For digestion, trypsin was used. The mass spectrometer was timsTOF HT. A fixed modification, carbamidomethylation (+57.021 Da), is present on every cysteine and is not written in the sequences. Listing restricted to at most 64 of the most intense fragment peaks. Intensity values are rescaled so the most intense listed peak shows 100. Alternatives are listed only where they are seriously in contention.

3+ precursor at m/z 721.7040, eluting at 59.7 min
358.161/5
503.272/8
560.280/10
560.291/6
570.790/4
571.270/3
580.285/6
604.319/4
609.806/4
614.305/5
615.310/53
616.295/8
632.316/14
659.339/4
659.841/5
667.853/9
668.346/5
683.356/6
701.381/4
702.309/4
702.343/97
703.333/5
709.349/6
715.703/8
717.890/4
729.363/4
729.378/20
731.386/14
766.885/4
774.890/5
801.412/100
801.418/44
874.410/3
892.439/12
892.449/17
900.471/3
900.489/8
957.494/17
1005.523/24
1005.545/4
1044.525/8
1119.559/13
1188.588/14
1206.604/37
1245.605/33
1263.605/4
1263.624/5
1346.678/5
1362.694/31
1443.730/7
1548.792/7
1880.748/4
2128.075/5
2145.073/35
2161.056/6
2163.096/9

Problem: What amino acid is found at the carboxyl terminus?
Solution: Arginine [R].

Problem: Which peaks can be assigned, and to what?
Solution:
ion	m/z
internal-DEI	358.161
b9^2	503.272
b10^2	560.291
y11-H2O^2	570.790
y11-NH3^2	571.270
y5	615.310
b6	616.295
b12^2	632.316
a7	701.381
y6	702.343
y13-NH3^2	709.349
precursor-H2O^3	715.703
b7	729.378
b14^2	731.386
b15^2	774.890
y7	801.412
b8	892.439
y8	900.471
y9	957.494
b9	1005.523
y10	1044.525
b10	1119.559
b11-H2O	1188.588
b11	1206.604
b12-H2O	1245.605
b12	1263.624
b13	1362.694
b14-H2O	1443.730
b15	1548.792
precursor	2163.096

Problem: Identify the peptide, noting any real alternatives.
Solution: KAATDEIYINSGVVSPDEVR
Chance of being right: 0.99

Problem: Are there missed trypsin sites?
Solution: 1 (after K1).

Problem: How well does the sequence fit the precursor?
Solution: The theoretical m/z is 721.7025, which gives an error of +2.1 ppm.

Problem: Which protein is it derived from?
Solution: Uncharacterized protein (A0A6M4B9T0, Pseudomonas phage), residues 454 to 473.

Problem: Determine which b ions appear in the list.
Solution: b6, b7, b8, b9, b10, b11, b12, b13, b14 and b15.